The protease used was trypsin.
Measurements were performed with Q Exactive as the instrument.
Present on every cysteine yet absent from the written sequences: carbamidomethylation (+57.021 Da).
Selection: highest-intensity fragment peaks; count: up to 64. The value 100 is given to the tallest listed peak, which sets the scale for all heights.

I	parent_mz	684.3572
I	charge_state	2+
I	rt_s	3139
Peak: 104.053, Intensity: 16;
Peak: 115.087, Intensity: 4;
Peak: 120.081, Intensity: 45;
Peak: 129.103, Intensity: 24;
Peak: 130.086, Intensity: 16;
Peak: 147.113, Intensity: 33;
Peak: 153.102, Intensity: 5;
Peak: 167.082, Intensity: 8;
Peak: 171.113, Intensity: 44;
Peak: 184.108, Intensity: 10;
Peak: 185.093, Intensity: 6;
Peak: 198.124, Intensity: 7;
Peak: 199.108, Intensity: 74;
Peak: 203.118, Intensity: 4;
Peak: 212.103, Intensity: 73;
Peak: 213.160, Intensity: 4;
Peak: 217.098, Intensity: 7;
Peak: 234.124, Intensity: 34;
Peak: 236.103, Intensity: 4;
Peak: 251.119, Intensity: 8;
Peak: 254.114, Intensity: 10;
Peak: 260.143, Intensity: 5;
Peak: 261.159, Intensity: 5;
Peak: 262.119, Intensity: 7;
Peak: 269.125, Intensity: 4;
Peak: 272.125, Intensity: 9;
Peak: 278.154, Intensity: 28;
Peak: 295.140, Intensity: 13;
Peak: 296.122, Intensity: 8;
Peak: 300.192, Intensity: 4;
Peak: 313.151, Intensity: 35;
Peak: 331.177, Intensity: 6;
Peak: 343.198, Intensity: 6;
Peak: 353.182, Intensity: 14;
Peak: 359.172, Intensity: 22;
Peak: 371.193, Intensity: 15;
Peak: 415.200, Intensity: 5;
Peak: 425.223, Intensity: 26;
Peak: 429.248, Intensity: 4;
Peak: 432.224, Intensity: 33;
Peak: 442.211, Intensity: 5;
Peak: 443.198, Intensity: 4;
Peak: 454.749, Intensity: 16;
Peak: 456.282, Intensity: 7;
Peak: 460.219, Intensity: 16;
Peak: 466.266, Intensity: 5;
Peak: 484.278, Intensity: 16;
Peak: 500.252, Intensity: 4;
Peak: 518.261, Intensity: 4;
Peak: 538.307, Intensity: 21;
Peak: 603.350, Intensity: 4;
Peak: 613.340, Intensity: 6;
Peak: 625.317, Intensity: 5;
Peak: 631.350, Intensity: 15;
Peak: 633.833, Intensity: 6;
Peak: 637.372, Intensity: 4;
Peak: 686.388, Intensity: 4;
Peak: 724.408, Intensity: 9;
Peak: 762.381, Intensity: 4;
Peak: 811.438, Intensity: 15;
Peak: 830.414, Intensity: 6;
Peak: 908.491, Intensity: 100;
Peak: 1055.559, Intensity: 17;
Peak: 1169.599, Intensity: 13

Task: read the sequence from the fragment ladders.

The precursor has m/z 684.3572 and charge 2+, which gives a neutral mass of 1366.700 Da.

From the C-terminus, the y series, with water plus one proton (19.018) as its origin:
y1 147.113: +128.095 = K
y2 278.154: +131.041 = M
y3 425.223: +147.069 = F
y4 538.307: +113.084 = L/I
y5 637.372: +99.065 = V
y6 724.408: +87.036 = S
y7 811.438: +87.030 = S
y8 908.491: +97.053 = P
y9 1055.559: +147.068 = F
y10 1169.599: +114.040 = N
Last y ion to whole peptide (MH+): 198.11 = maybe P + T; order not shown

From the N-terminus, the b series, with one proton (1.007) as its origin:
b2 199.108: +198.101 = maybe P + T; order not shown
b3 313.151: +114.043 = N
b4 460.219: +147.068 = F
b? 830.414: +370.195 = a gap, not read here

These singly charged ions give only part of the sequence: <198.101>NFPSSVLFMK. Any L could be I.

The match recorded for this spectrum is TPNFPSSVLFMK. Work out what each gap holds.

198.101 = TP (calculated 198.100)
Total: 1366.696 Da calculated, 1366.700 Da from the precursor.

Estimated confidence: 0.99
Ion assignments: 908.49 [y8]; 199.11 [b2]; 212.10 [internal-PN]; 120.08 [imm F]; 171.11 [a2]; 313.15 [b3]; 234.12 [internal-NF-CO]; 147.11 [y1]; 432.22 [a4]; 278.15 [y2]; 425.22 [y3]; 129.10 [y1-H2O]; 359.17 [internal-PNF]; 538.31 [y4]; 1055.56 [y9]; 130.09 [y1-NH3]; 460.22 [b4]; 484.28 [internal-PSSVL]; 454.75 [y8^2+]; 104.05 [imm M]; 811.44 [y7]; 631.35 [internal-PSSVLF]; 371.19 [internal-PSSV]; 1169.60 [y10]; 295.14 [b3-H2O]; 254.11 [internal-PSS-H2O]; 184.11 [internal-PN-CO]; 272.13 [internal-PSS]; 724.41 [y6]; 167.08 [internal-PS-H2O]; 296.12 [b3-NH3]; 262.12 [internal-NF]; 633.83 [y11^2+]; 185.09 [internal-PS]; 830.41 [b8]; 442.21 [b4-H2O]; 625.32 [y11-NH3^2+]; 260.14 [y2-H2O]; 261.16 [internal-LF]; 300.19 [internal-SVL]; 213.16 [internal-VL]; 443.20 [b4-NH3]; 637.37 [y5]